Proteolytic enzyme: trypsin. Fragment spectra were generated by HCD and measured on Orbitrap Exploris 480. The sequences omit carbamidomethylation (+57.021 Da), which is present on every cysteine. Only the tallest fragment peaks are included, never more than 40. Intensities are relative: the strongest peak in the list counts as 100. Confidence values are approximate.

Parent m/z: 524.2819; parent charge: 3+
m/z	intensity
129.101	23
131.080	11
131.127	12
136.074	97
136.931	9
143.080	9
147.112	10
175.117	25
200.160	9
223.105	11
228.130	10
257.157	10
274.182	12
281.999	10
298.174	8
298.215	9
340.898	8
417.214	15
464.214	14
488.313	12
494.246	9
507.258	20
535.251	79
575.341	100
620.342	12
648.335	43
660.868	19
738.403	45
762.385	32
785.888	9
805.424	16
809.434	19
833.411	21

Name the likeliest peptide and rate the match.
RYSGALNAYSTIVR [confident]

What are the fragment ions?
- 575.34: y5
- 136.07: imm(Y)
- 535.25: b5
- 738.40: y6
- 648.34: b6
- 762.39: b7
- 175.12: y1
- 833.41: b8
- 507.26: a5
- 809.43: y7
- 805.42: a8
- 417.21: b8 2+
- 464.21: b4
- 620.34: a6
- 274.18: y2
- 488.31: y4
- 257.16: y2-NH3
- 228.13: int LN

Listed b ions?
b4, b5, b6, b7 and b8.

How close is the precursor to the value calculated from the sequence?
The error is -1.6 ppm, given a calculated m/z of 524.2827.

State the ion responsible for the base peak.
m/z 575.341 is assigned as y5, that is, the last 5 residues (STIVR), charge 1+.

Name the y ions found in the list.
y1, y2, y4, y5, y6 and y7.